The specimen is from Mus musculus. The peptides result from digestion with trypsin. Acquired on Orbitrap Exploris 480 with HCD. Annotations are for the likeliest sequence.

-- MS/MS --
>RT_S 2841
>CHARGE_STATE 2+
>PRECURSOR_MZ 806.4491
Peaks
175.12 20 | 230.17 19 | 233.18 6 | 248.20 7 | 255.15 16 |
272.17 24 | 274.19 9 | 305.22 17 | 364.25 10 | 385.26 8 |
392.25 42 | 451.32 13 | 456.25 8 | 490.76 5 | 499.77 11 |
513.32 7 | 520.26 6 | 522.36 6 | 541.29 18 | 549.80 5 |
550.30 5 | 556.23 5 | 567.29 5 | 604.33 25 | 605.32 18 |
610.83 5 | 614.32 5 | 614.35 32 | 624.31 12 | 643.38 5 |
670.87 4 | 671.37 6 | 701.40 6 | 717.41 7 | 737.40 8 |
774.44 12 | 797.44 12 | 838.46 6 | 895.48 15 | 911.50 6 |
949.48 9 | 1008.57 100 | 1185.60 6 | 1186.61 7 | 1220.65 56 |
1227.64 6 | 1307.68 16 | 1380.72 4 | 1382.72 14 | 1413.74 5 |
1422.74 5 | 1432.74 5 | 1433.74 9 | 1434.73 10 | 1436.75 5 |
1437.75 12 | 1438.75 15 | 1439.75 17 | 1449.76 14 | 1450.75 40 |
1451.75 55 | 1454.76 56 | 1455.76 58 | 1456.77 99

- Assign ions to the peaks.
  y(1) 175.12 | y(2) 272.17 | y(3) 385.26 | y(4) 513.32 | y(6) 701.40 | y(7) 838.46 | y(8) 895.48 | y(9) 1008.57 | y(11) 1220.65 | y(11)^2 610.83 | b(1) 392.25 | b(3) 604.33 | b(4) 717.41 | b(5) 774.44 | b(6) 911.50 | b(6)^2 456.25 | b(7)^2 499.77 | b(8)^2 550.30 | b(9) 1227.64 | b(9)^2 614.32 | b(10)^2 670.87 | y(2)-NH3 255.15 | b(7)-H2O^2 490.76 | b(8)-H2O^2 541.29 | b(9)-H2O^2 605.32 | a(1) 364.25 | prec-H2O^2 797.44 | internal PDLGH 520.26 | tag ion 305.22 | b(10)^2 13C 671.37

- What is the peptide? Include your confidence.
  [+304.2071]-SPDLGHSTQIPR - 0.99

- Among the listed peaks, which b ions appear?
  b1, b3, b4, b5, b6, b7, b8, b9 and b10.

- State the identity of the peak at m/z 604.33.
  m/z 604.33 corresponds to b(3), i.e. the first 3 residues (SPD), charge 1+.

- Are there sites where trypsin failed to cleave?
  No missed sites.

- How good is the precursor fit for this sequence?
  Theoretical m/z = 806.4423, thus error = +8.4 ppm.